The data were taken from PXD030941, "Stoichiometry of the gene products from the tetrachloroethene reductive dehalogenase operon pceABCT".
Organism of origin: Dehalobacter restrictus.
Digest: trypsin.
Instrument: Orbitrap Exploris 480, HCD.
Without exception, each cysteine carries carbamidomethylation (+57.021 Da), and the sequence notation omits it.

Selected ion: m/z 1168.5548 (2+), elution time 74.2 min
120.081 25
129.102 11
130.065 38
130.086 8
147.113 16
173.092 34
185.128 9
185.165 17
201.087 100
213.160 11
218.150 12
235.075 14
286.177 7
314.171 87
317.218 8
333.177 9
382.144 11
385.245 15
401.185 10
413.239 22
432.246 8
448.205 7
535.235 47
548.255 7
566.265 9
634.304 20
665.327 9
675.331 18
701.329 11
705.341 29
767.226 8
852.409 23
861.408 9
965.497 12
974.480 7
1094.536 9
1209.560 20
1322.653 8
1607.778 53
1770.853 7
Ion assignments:
147.113: y1 +K
333.177: y3 +AD
448.205: y4 +D
535.235: y5 +S
634.304: y6 +V
705.341: y7 +A
852.409: y8 +F
965.497: y9 +L
1094.536: y10 +E
1209.560: y11 +D
1322.653: y12 +I
1607.778: y15 +PTS
1770.853: y16 +Y
185.128: b2 +LA
566.265: b5 +FSM[Oxidation]
129.102: y1-H2O
130.086: y1-NH3
548.255: b5-H2O
665.327: b6-CH4SO
235.075: internal SM[Oxidation]
382.144: internal FSM[Oxidation]
120.081: imm(F)
Interpretation: LAFSM[Oxidation]YPTSIDELFAVSDADK - near certain
Modifications: oxidation on M5
Formula: C105H158N22O36S
Explained intensity: 46%
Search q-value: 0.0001
Organism: Dehalobacter restrictus
Residues whose order the peaks leave open: L1-A2, F3-M5, P7-S9, A19-D20